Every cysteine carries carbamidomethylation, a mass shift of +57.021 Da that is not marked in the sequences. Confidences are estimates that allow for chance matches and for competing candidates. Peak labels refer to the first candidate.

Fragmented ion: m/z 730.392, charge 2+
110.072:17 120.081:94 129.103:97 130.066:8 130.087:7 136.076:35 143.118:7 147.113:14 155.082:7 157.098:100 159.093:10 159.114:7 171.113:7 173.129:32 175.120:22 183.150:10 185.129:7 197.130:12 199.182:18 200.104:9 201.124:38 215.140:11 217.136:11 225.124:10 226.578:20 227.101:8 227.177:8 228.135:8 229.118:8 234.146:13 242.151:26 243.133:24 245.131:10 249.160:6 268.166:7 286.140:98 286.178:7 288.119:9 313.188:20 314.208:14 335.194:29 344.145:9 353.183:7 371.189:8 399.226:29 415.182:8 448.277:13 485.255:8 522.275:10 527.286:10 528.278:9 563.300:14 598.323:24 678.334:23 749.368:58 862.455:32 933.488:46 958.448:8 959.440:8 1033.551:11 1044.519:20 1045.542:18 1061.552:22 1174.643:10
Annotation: 157.098 is b1 | 286.140 is b2 | 129.103 is a1 | 749.368 is y7 | 933.488 is y9 | 201.124 is internal DI-CO | 862.455 is y8 | 335.194 is y3 | 399.226 is b3 | 242.151 is internal IQ | 243.133 is internal EI | 598.323 is b5 | 678.334 is y6 | 1061.552 is y10 | 1044.519 is y10-NH3 | 313.188 is internal IQA | 147.113 is y1 | 563.300 is y5 | 234.146 is y2 | 448.277 is y4 | 197.130 is internal IT-H2O | 215.140 is internal IT | 1174.643 is y11 | 522.275 is y10-H2O(2+) | 225.124 is internal EI-H2O | 527.286 is b4 | 200.104 is internal QA | 344.145 is internal DDI | 229.118 is internal DI | 415.182 is internal IADD | 130.087 is y1-NH3 | 185.129 is internal AI
First choice: (+43.01)-LEIQAIADDITSK
Estimated confidence: 0.90
Other candidates: none in contention
Modifications: carbamylation on the N-terminus | Theoretical neutral mass: 1458.7566 Da | Species: Arabidopsis thaliana | Measured neutral mass: 1458.769 Da | Residues the ladder does not order: none

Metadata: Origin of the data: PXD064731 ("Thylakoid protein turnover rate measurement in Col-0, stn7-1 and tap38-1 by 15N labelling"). The origin of the sample is Arabidopsis thaliana. Conditions of this sample: strain: Col-0; genotype: wild type; treatment: 15N metabolic labelling. Protease for the digest: trypsin. Data were collected with HCD fragmentation on Orbitrap Exploris 240.